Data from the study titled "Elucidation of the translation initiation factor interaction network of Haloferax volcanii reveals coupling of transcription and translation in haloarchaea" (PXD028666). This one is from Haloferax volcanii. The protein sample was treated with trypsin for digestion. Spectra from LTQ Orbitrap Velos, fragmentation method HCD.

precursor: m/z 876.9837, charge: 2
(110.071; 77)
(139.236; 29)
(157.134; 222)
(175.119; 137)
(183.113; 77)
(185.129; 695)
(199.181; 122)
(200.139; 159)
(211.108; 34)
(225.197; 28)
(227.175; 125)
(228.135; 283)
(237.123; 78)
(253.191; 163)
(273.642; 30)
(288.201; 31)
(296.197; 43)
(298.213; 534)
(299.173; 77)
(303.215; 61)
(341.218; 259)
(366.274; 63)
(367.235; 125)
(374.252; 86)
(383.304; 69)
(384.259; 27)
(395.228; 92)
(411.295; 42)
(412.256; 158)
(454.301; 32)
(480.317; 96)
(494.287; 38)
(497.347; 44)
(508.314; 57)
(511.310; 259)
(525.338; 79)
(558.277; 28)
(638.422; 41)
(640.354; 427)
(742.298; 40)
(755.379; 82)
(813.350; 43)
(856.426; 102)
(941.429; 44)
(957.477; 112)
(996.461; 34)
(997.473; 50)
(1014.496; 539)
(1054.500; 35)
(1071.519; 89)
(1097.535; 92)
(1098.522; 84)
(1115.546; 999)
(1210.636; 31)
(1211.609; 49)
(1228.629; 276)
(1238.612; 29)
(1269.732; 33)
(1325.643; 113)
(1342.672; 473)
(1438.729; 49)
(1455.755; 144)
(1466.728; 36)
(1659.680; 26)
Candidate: LALLNITGTTDEHAKR (0.99)
Mods: none
Calculated mass: 1751.9530 Da
Measured neutral mass: 1751.953 Da
Residues the ladder does not order: L1-A2
Peak labels:
y10 1115.546
b2 185.129
y9 1014.496
b3 298.213
y12 1342.672
y5 640.354
LN internal 228.135
y11 1228.629
LLN internal 341.218
y4 511.310
a2 157.134
AK internal 200.139
ALLN internal 412.256
y13 1455.755
y1 175.119
LL internal 227.175
LL-CO internal 199.181
y12-NH3 1325.643
y8 957.477
y7 856.426
y10-H2O 1097.535
y3 374.252
y10-NH3 1098.522
y6 755.379
b5 525.338
imm H 110.071
a4 383.304
y2 303.215
b5-NH3 508.314
y9-NH3 997.473
y11-NH3 1211.609
y13-NH3 1438.729
a5 497.347
b4 411.295
b6 638.422
y4-NH3 494.287
LLNI internal 454.301
y10++ 558.277